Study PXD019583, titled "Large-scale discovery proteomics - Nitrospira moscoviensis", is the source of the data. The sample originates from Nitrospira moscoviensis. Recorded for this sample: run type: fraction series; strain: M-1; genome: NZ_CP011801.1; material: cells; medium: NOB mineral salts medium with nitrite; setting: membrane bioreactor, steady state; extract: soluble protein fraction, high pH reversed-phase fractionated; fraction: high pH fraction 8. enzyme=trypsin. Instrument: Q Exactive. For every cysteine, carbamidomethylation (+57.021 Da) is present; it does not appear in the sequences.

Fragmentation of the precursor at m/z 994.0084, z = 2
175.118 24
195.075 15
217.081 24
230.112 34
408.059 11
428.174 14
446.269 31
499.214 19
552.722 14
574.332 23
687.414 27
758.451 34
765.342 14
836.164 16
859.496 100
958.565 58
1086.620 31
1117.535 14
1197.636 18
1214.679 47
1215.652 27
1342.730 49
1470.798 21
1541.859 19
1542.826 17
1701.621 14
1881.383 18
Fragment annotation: y1 175.118 | internal SE 217.081 | b2 230.112 | b4-18 428.174 | y4 446.269 | b5-18 499.214 | y5 574.332 | y6 687.414 | y7 758.451 | y8 859.496 | y9 958.565 | y10 1086.620 | y11-17 1197.636 | y11 1214.679 | y12 1342.730 | y13 1470.798
What it could be:
1. TQSEAQQQQVTALQSALR - 99%
Cleavages seen: 12 of 17 | From protein: RND efflux system, outer membrane factor lipoprotein (ttgC, A0A0K2G6B8) | Taxon: Nitrospira moscoviensis | Precursor neutral mass: 1986.002 Da | Residues the ladder does not order: T1-Q2, S3-A5, S15-L17